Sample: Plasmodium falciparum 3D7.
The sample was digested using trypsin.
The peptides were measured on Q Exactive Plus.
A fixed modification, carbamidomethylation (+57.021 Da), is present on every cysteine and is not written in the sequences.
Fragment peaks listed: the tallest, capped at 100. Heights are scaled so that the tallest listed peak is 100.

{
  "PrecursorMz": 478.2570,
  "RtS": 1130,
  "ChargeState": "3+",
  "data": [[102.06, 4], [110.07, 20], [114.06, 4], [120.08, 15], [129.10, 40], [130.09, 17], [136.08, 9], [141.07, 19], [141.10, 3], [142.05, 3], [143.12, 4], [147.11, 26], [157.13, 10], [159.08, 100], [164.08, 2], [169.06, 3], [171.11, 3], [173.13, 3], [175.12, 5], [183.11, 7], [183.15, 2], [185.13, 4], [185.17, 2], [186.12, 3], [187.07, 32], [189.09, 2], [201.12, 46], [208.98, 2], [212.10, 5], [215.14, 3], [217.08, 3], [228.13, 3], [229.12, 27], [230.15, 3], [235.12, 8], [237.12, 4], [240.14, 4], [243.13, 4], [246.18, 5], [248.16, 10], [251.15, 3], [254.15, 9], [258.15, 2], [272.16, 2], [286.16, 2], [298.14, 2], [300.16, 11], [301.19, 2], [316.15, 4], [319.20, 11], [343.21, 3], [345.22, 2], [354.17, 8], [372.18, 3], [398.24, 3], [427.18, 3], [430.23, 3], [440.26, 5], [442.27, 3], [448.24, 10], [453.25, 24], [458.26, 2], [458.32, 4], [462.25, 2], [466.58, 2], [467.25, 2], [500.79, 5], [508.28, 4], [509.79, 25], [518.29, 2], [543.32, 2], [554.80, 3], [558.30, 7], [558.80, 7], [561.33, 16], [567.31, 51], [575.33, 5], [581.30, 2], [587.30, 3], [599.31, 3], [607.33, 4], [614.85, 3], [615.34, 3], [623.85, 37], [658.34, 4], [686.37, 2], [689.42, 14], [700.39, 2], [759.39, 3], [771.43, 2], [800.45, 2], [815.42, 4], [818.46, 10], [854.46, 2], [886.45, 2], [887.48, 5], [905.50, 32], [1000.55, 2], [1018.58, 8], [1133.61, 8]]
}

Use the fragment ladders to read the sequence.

Precursor (3+) at m/z 478.2570: neutral mass 1431.749 Da.

The y ions, taken from the C-terminus, build up from water plus a proton (19.018):
y1 147.11: +128.09 = K
y2 248.16: +101.05 = T
y3 319.20: +71.04 = A
y4 448.24: +129.04 = E
y5 561.33: +113.09 = L/I
y6 689.42: +128.09 = K
y7 818.46: +129.04 = E
y8 905.50: +87.04 = S
y9 1018.58: +113.08 = L/I
y10 1133.61: +115.03 = D
Intact peptide (MH+) less the final y ion: 299.15 = tentatively L/I + W, order unknown

In the b series, reading runs from the N-terminus and begins at a proton (1.007):
b ion 187.07: +186.06 = tentatively W, or A + D, or E + G, order unknown
b ion 300.16: +113.09 = L/I

That gives (186.06 Da)LDLSEKLEATK; these steps do not settle the rest. Read L as L or I.

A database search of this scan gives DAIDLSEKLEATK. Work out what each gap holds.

186.06 = DA (calculated 186.064)
Total: 1431.746 Da calculated, 1431.749 Da from the precursor.

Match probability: 0.99
Fragment ions: 102.06 [immonium E], 129.10 [y1-H2O], 130.09 [y1-NH3], 147.11 [y1], 157.13 [AI-CO internal], 159.08 [a2], 169.06 [b2-H2O], 173.13 [LS-CO internal], 183.11 [LS-H2O internal], 185.13 [AI internal], 187.07 [b2], 189.09 [SE-CO internal], 201.12 [LS internal], 215.14 [LE-CO internal], 217.08 [SE internal], 229.12 [ID internal], 230.15 [y2-H2O], 240.14 [EK-H2O internal], 243.13 [LE internal], 248.16 [y2], 258.15 [EK internal], 272.16 [a3], 298.14 [DLS-H2O internal], 300.16 [b3], 301.19 [y3-H2O], 316.15 [DLS internal], 319.20 [y3], 345.22 [y6 2+], 430.23 [y4-H2O], 442.27 [KLEA internal], 448.24 [y4], 453.25 [y8 2+], 458.26 [LSEK internal], 500.79 [y9-H2O 2+], 509.79 [y9 2+], 543.32 [y5-H2O], 558.30 [y10-H2O 2+], 558.80 [y10-H2O 2+ iso1], 561.33 [y5], 567.31 [y10 2+], 614.85 [y11-H2O 2+], 615.34 [y11-H2O 2+ iso1], 623.85 [y11 2+], 689.42 [y6], 800.45 [y7-H2O], 818.46 [y7], 887.48 [y8-H2O], 905.50 [y8], 1018.58 [y9], 1133.61 [y10]